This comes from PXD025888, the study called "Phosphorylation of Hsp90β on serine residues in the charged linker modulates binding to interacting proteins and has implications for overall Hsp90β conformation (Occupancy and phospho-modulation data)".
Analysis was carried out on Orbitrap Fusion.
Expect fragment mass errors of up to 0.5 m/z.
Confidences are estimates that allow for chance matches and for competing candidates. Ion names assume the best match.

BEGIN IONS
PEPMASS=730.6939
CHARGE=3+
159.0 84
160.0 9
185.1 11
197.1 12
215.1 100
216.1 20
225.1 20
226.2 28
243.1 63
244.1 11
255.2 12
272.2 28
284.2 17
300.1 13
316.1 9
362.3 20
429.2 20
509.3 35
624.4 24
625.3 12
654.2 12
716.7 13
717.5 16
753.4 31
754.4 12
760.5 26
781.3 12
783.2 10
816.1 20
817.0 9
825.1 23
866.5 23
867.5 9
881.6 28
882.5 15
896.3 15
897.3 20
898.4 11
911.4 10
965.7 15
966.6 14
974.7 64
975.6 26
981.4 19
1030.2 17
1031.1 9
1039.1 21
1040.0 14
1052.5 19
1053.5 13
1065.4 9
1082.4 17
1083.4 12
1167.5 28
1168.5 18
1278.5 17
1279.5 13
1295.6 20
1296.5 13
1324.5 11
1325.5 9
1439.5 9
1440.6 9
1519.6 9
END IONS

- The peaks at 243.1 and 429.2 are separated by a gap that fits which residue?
  The gap comes to 186.1. The residue that fits is tryptophan (W), residue mass 186.1.

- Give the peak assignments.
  [(226.2, "y2 +AK(+8)"), (362.3, "y3 +K(+8)"), (509.3, "y4 +F"), (255.2, "y4(2+)"), (624.4, "y5 +D"), (753.4, "y6 +E"), (866.5, "y7 +I"), (981.4, "y8 +D"), (1052.5, "y9 +A"), (1167.5, "y10 +D"), (1295.6, "y11 +Q"), (1519.6, "y13 +SH"), (760.5, "y13(2+)"), (825.1, "y14(2+) +E"), (881.6, "y15(2+) +L"), (974.7, "y16(2+) +W"), (1039.1, "y17(2+) +E"), (243.1, "b2 +IE"), (429.2, "b3 +W"), (1324.5, "b11"), (1030.2, "y17-18(2+)"), (225.1, "b2-18"), (215.1, "a2"), (159.0, "immonium W"), (625.3, "y5 iso1"), (754.4, "y6 iso1"), (1053.5, "y9 iso1"), (1168.5, "y10 iso1"), (1296.5, "y11 iso1"), (1325.5, "b11 iso1")]

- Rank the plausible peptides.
  IEWLESHQDADIEDFK(+8)AK(+8)
Confidence: 0.99
Close rivals: none

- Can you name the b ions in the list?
  b2, b3 and b11.

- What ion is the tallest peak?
  Peak at m/z 215.1, assigned a2: the first 2 residues (IE), charge 1+, minus CO.

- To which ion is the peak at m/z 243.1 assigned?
  Ion: b2. m/z: 243.1. Corresponds to the first 2 residues (IE), charge 1+.